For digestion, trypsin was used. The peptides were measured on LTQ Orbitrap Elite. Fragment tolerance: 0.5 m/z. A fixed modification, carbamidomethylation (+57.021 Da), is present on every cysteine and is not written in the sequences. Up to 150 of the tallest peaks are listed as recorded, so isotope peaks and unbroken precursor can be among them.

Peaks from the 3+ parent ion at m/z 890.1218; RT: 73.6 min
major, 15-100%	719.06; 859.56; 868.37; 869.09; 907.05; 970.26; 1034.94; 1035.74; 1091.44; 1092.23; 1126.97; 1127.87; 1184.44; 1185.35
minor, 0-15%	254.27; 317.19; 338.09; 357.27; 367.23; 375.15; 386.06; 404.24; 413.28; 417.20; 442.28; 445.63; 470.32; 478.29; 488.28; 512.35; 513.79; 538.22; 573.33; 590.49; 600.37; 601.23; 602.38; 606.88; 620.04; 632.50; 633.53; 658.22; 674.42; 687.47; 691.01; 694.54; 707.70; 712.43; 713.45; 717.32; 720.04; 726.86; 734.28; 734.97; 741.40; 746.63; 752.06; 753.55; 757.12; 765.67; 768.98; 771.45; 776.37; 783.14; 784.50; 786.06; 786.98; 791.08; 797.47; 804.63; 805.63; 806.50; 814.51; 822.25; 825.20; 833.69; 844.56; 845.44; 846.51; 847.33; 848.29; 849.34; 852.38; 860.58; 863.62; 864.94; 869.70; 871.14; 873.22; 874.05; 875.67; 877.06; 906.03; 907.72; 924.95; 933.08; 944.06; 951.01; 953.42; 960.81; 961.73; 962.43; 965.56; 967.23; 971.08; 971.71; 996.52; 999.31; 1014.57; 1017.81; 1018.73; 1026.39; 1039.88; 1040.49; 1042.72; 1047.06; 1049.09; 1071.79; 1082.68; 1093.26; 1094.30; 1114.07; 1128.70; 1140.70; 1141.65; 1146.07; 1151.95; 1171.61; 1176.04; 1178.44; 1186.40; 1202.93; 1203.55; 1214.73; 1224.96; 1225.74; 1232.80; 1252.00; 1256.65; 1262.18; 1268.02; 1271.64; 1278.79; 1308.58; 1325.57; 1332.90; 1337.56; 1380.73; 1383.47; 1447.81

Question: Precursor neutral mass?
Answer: Subtract 1.00728 from the m/z and multiply the result by 3: 2667.344 Da.

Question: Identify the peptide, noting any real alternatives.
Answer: LGMDAIEQCTLFSELRPGGLLYGK, 0.99

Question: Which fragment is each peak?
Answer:
- y(3), 367.23
- b(4), 417.20
- b(5), 488.28
- b(6), 601.23
- y(13)++, 719.06
- y(16)++, 906.03
- y(17)++, 970.26
- y(18)++, 1034.94
- y(19)++, 1091.44
- y(20)++, 1126.97
- y(21)++, 1184.44

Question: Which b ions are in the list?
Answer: b4, b5 and b6.

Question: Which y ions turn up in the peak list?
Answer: y3, y13, y16, y17, y18, y19, y20 and y21.